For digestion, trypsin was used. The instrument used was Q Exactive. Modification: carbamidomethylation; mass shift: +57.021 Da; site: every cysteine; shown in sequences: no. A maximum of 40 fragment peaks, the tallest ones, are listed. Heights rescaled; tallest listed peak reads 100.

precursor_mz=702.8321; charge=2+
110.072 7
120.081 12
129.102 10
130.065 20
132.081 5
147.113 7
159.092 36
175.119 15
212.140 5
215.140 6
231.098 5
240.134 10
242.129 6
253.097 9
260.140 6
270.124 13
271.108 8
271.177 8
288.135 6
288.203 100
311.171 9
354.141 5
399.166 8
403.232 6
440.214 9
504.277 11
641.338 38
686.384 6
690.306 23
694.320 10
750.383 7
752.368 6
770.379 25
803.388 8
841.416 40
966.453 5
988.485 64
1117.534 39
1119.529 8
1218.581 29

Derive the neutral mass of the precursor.
A neutral mass of 1403.650 Da follows from (m/z − 1.00728) × 2.

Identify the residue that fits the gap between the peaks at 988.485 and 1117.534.
Between the peaks lies a gap of 129.049, matching glutamate (E), for which the residue mass is 129.043.

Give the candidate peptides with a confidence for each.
{"WTEFAEHTDLR": "99%"}

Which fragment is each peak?
imm H: 110.072
imm F: 120.081
imm W: 159.092
y1: 175.119
internal TE: 231.098
a2: 260.140
b2-H2O: 270.124
y2-NH3: 271.177
b2: 288.135
y2: 288.203
internal HTD: 354.141
b3-H2O: 399.166
y3: 403.232
y4: 504.277
y5: 641.338
parent-NH3++: 694.320
y6-H2O: 752.368
y6: 770.379
y7: 841.416
y8: 988.485
y9: 1117.534
y10: 1218.581